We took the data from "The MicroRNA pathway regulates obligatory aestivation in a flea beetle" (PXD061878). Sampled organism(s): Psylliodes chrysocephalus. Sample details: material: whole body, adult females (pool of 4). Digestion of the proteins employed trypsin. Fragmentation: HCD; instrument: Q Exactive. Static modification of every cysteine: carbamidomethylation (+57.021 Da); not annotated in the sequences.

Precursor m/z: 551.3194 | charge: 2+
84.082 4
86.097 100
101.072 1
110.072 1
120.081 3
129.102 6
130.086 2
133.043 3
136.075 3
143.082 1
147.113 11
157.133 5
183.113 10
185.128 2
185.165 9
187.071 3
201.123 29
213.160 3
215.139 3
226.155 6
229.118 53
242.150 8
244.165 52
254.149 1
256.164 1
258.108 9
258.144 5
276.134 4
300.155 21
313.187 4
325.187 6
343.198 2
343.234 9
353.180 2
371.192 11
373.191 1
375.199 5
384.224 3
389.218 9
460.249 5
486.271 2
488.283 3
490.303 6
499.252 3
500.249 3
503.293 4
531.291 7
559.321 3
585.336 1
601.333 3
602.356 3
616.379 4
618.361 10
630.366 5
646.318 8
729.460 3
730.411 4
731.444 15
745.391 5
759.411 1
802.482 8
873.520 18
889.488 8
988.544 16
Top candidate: IDAALQFVPK
Reliability: 99%
Modified residues: none; Elemental formula: C52H84N12O14; Error: +1.1 ppm; Cleavages seen: 9 of 9; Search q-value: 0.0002
Fragment assignments:
84.082 4 imm(K-NH3)
86.097 100 imm(L/I)
101.072 1 imm(Q)
110.072 1 none
120.081 3 imm(F)
129.102 6 y_1-H2O
130.086 2 y_1-NH3
133.043 3 none
136.075 3 none
143.082 1 AA internal
147.113 11 y_1
157.133 5 AL-CO internal
183.113 10 none
185.128 2 AL internal
185.165 9 none
187.071 3 DA internal
201.123 29 a_2
213.160 3 none
215.139 3 none
226.155 6 y_2-H2O
229.118 53 b_2
242.150 8 LQ internal
244.165 52 y_2
254.149 1 none
256.164 1 AAL internal
258.108 9 DAA internal
258.144 5 none
276.134 4 QF internal
300.155 21 b_3
313.187 4 ALQ internal
325.187 6 none
343.198 2 a_4
343.234 9 y_3
353.180 2 b_4-H2O
371.192 11 b_4
373.191 1 none
375.199 5 none
384.224 3 AALQ internal
389.218 9 LQF internal
460.249 5 none
486.271 2 none
488.283 3 LQFV internal
490.303 6 y_4
499.252 3 none
500.249 3 none
503.293 4 none
531.291 7 none
559.321 3 none
585.336 1 none
601.333 3 y_5-NH3
602.356 3 none
616.379 4 none
618.361 10 y_5
630.366 5 none
646.318 8 none
729.460 3 none
730.411 4 none
731.444 15 y_6
745.391 5 none
759.411 1 none
802.482 8 y_7
873.520 18 y_8
889.488 8 none
988.544 16 y_9